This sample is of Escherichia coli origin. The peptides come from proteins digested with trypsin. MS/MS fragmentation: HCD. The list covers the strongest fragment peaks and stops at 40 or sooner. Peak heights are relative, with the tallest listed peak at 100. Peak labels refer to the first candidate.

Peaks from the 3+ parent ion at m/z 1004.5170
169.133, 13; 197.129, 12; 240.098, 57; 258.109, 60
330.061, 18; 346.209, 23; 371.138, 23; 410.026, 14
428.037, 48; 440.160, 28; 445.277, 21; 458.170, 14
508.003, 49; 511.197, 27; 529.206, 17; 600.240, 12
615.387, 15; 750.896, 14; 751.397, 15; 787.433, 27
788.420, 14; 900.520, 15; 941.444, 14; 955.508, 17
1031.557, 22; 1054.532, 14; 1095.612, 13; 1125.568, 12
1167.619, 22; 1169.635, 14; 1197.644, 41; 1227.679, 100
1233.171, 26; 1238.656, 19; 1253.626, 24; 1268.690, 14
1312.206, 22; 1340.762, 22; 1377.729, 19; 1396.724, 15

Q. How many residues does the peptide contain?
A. Residue count: 30.

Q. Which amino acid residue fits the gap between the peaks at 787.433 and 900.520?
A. The interval measures 113.087 and matches leucine or isoleucine (L/I), residue mass 113.084.

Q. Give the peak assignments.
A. 346.209 -> y3; 445.277 -> y4; 615.387 -> y6; 787.433 -> y8; 900.520 -> y9; 1031.557 -> y10; 1227.679 -> y12; 1340.762 -> y13; 1095.612 -> y22++; 1197.644 -> y24++; 1233.171 -> y25++; 1268.690 -> y26++; 1312.206 -> y27++; 1377.729 -> y28++; 258.109 -> b2; 240.098 -> b2-H2O; 371.138 -> b3-H2O; 458.170 -> b4-H2O; 529.206 -> b5-H2O; 600.240 -> b6-H2O; 169.133 -> int PV-CO; 197.129 -> int PV

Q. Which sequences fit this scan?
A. EQMSAAGFTLAGADHAIIPVMLGDAVVAQK (99%)

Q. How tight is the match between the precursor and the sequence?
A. The calculated value is m/z 1004.5158, and the resulting error is +1.2 ppm.